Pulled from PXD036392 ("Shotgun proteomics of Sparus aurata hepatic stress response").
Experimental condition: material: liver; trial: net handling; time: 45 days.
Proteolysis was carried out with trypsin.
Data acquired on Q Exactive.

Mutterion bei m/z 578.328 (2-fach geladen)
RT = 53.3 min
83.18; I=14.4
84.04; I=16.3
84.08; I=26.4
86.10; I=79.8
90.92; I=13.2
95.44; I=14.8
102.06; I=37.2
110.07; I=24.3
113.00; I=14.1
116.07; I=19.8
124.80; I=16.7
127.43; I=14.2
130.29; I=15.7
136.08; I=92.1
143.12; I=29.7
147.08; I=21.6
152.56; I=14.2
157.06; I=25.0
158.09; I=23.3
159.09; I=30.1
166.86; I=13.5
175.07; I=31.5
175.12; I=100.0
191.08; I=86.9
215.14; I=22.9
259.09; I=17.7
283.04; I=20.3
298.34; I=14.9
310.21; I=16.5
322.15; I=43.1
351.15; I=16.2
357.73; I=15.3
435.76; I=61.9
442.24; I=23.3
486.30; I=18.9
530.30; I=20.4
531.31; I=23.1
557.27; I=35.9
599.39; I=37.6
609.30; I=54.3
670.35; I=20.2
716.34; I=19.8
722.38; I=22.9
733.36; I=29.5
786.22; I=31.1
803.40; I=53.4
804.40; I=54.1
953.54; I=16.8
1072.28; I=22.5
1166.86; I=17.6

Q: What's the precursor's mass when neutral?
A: It comes to 1154.641 Da, via (m/z − 1.00728) × 2.

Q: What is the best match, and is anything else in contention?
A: GIDRDLPTLR
Estimated confidence: confident
Runners-up: none

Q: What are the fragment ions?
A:
86.10 imm(L/I)
143.12 a2
158.09 y1-NH3
175.12 y1
435.76 y7²⁺
442.24 b4
486.30 y4
557.27 b5
599.39 y5
670.35 b6

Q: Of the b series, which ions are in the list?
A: b4, b5 and b6.

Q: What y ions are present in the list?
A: y1, y4, y5 and y7.

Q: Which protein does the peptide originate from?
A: N-acetyltaurine hydrolase (PTER, A0A671VWX0), residues 102 to 111.

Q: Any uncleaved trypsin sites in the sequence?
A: Yes; the enzyme missed 1, after R4.